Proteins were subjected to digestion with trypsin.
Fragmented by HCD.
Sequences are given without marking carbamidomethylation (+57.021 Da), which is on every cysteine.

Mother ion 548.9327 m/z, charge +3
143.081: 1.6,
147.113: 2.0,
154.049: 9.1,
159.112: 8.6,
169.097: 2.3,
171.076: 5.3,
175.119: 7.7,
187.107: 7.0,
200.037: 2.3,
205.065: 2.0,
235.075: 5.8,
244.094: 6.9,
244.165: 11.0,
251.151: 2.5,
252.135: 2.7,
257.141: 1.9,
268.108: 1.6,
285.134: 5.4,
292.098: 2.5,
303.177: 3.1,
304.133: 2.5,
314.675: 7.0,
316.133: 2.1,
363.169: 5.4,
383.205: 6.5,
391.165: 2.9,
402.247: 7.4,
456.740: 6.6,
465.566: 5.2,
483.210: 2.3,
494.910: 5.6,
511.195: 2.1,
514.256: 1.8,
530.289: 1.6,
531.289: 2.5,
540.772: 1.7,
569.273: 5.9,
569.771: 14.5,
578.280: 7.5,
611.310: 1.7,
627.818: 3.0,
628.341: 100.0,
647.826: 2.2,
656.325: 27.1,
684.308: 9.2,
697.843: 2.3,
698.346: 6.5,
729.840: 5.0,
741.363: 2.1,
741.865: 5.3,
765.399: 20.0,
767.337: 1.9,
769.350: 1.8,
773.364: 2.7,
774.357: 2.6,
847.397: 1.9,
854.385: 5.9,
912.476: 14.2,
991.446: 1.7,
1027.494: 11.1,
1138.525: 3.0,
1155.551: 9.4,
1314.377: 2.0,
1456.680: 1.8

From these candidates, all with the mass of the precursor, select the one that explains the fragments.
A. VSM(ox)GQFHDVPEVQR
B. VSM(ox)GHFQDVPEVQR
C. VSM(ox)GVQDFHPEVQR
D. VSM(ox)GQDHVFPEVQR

VSM(ox)GVQDFHPEVQR, candidate C. Totals of matched b and y ions: 12 for A, 12 for B, 20 for C and 12 for D.

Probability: 0.99
Peak assignments: y1 = 175.119 | y2 = 303.177 | y3 = 402.247 | y4 = 531.289 | y5 = 628.341 | y5(2+) = 314.675 | y6 = 765.399 | y6(2+) = 383.205 | y7 = 912.476 | y7(2+) = 456.740 | y8 = 1027.494 | y8(2+) = 514.256 | y9 = 1155.551 | y9(2+) = 578.280 | y10(2+) = 627.818 | y11(2+) = 656.325 | y12(2+) = 729.840 | y13(2+) = 773.364 | b2 = 187.107 | b4 = 391.165 | y4-18(2+) = 257.141 | y5-17 = 611.310 | y9-17 = 1138.525 | y9-18(2+) = 569.273 | y9-17(2+) = 569.771 | y12-64(2+) = 697.843 | y13-64(2+) = 741.363 | b2-18 = 169.097 | b3-18 = 316.133 | a2 = 159.112 | a4 = 363.169 | int. M(ox)G = 205.065 | int. SM(ox) = 235.075 | int. QD = 244.094 | int. FH = 285.134 | int. SM(ox)G = 292.098 | int. M(ox)GV = 304.133